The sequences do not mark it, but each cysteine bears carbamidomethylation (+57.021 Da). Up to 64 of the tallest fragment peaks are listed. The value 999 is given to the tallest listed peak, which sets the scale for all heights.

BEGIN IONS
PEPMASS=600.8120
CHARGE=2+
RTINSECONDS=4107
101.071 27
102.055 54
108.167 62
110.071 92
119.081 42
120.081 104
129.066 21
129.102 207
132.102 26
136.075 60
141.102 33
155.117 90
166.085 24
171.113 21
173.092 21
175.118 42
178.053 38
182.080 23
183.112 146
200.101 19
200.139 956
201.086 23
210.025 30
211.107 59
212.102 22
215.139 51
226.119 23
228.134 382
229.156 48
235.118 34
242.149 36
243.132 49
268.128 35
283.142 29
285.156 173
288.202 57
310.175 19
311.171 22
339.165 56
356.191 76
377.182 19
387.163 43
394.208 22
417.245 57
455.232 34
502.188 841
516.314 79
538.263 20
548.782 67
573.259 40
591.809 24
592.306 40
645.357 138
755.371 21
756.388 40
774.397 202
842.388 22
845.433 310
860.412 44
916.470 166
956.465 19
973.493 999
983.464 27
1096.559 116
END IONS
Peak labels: 973.493 is y9 | 200.139 is a2 | 228.134 is b2 | 845.433 is y7 | 774.397 is y6 | 285.156 is b3 | 916.470 is y8 | 645.357 is y5 | 516.314 is y4 | 356.191 is b4 | 211.107 is b2-17 | 417.245 is y3 | 288.202 is y2 | 339.165 is b4-17 | 102.055 is immonium E | 592.306 is precursor-17^2+ | 756.388 is y6-18 | 242.149 is LGA internal | 268.128 is b3-17 | 101.071 is GA-28 internal | 132.102 is y1 | 591.809 is precursor-18^2+ | 201.086 is AE internal | 171.113 is LG internal | 129.066 is GA internal | 173.092 is AE-28 internal | 538.263 is b6-18 | 200.101 is GAA internal | 956.465 is y9-17
Candidate: NLGAAEEVERL - 0.99
Mods: none
Elemental formula: C50H85N15O19
Calculated mass: 1199.6146 Da
Mass error: -4.3 ppm
Share of listed intensity explained: 62%
Protein's organism: Homo sapiens
Residues the ladder does not order: N1-L2

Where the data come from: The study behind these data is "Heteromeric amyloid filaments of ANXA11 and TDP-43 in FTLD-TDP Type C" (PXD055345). Sample source (organism): Homo sapiens. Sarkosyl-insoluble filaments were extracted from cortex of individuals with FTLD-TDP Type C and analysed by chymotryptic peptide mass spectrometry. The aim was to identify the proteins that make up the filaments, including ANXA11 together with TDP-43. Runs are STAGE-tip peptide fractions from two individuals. Protease: chymotrypsin. Acquisition details: instrument Q Exactive Plus, fragmentation HCD.